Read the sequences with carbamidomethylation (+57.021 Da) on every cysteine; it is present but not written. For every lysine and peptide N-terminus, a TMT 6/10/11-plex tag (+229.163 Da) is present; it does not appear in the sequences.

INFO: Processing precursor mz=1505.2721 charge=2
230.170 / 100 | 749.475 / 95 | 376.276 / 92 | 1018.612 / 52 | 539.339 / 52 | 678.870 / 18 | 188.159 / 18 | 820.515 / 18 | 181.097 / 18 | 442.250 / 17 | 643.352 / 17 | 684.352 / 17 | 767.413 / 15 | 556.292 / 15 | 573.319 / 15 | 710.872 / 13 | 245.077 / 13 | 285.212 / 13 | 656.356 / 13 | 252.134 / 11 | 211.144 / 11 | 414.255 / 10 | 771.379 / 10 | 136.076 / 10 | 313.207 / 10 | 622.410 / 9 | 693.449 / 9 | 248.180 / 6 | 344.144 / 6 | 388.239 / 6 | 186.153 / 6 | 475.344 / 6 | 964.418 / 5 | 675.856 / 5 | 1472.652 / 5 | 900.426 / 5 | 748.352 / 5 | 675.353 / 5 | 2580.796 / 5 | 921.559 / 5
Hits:
1. M(ox)ENQSENNDIDEVIIPTAPLYK via the M+2 peak (prob. 90%)
Elemental formula: C125[13C]8H213N29[15N]2O45S
Bonds covered: 8 of 21
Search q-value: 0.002
From protein: Tumor susceptibility gene 101 protein (Tsg101, Q61187)
Location: 306-327
Organism: Mus musculus
Stretches of unproven order: M1-Q4, S5-E6, N7-I15, P19-L20
Assignments: 376.276 -> y1, 539.339 -> y2, 749.475 -> y4, 820.515 -> y5, 921.559 -> y6, 1018.612 -> y7, 748.352 -> b4, 964.418 -> b6, 442.250 -> b2-CH4SO, 556.292 -> b3-CH4SO, 684.352 -> b4-CH4SO, 771.379 -> b5-CH4SO, 900.426 -> b6-CH4SO, 211.144 -> int IP, 245.077 -> int DE, 344.144 -> int DID, 136.076 -> Y immonium, 230.170 -> whole tag

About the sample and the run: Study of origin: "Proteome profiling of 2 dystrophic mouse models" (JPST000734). This one is from Mus musculus. Conditions of this sample: strain: C57BL/6 background; material: tibialis anterior muscle; health: mixed: healthy and Duchenne muscular dystrophy models; time: 16 weeks of age; multiplexed genotypes: wild type, mdx, mdx52 (3 mice each); fraction: IEF fraction 10. Peptides were produced with trypsin as the protease. Which instrument and fragmentation? Q Exactive and HCD.